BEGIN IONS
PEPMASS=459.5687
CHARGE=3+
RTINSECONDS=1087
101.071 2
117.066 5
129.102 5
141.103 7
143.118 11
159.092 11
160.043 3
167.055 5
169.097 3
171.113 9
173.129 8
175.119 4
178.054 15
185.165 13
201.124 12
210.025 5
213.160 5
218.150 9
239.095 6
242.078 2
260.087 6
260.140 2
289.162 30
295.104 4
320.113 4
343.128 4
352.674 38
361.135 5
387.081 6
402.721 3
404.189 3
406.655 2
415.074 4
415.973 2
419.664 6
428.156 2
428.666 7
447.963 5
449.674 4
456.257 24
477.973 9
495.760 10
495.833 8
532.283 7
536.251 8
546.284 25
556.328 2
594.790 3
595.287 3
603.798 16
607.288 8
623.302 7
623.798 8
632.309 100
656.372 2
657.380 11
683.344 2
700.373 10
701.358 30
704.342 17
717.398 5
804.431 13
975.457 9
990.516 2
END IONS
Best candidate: IGDTWSK[+57.0215]KDNR
How sure: 85%
Runners-up: none in contention
Modified residues: carbamidomethylation on K7
Chemical formula: C58H93N19O20
Theoretical neutral mass: 1375.6844 Da
Precursor error: -0.1 ppm
Bonds covered: 10 of 10
Protein: Fibronectin (FN1, P02751)
Stretches of unproven order: none
Labelled peaks: 632.309 y10++, 289.162 y2, 546.284 y8++, 603.798 y9++, 804.431 y6, 143.118 a2, 159.092 immonium W, 495.760 y7++, 700.373 y5-NH3, 171.113 b2, 623.798 y10-NH3++, 623.302 y10-H2O++, 532.283 y4, 717.398 y5, 175.119 y1, 402.721 y6++, 404.189 y3, 595.287 y9-NH3++, 594.790 y9-H2O++, 990.516 y7

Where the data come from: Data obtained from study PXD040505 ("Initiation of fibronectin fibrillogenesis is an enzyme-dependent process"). Taxon: Homo sapiens. Digestion protease: trypsin. Fragmentation type: HCD.